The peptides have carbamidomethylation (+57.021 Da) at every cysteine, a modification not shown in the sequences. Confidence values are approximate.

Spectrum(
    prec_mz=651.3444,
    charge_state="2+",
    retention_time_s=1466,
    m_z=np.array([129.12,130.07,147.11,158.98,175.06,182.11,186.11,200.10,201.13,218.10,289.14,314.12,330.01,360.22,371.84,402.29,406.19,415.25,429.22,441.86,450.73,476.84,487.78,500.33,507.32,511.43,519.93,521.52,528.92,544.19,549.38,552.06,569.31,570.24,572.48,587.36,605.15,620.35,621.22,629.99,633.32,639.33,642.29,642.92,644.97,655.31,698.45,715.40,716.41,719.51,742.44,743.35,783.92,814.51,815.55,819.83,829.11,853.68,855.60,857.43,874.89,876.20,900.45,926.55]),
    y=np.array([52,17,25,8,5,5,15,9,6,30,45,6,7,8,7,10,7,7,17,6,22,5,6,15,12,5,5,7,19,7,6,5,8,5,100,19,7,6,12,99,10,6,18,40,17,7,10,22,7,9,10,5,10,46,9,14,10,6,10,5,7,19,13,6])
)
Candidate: [+43.0058]-DSGGKVQNAIAAK - high, 90%
Precursor error: +0.6 ppm
Matched intensity: 50%
Bond coverage: 9 of 12
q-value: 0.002
Measured neutral mass: 1300.674 Da
Peak annotations: y_1 +K 147.11, y_3 +AA 289.14, y_4 +I 402.29, y_6 +NA 587.36, y_8 +VQ 814.51, y_10++ +GK 500.33, y_11++ +G 528.92, y_12++ +S 572.48, b_1 +[+43.0058]-D 158.98, b_4 +SGG 360.22, b_9 900.45, b_9++ 450.73, b_10++ +I 507.32, y_1-H2O 129.12, y_2-H2O 200.10, a_2 or y_2 218.10, y_7-NH3 or b_7-NH3 698.45, y_7 or b_7 715.40, precursor-H2O++ 642.29, y_8 M+1 815.55

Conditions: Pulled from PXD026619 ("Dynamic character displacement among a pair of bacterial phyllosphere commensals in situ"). Species listed for the study: Rhizobium sp. Leaf68 and Sphingomonas sp. Leaf257. Proteins were subjected to digestion with trypsin. MS/MS on Orbitrap Fusion, fragmentation by HCD. Fragment masses are of low resolution, good to about 0.5 m/z.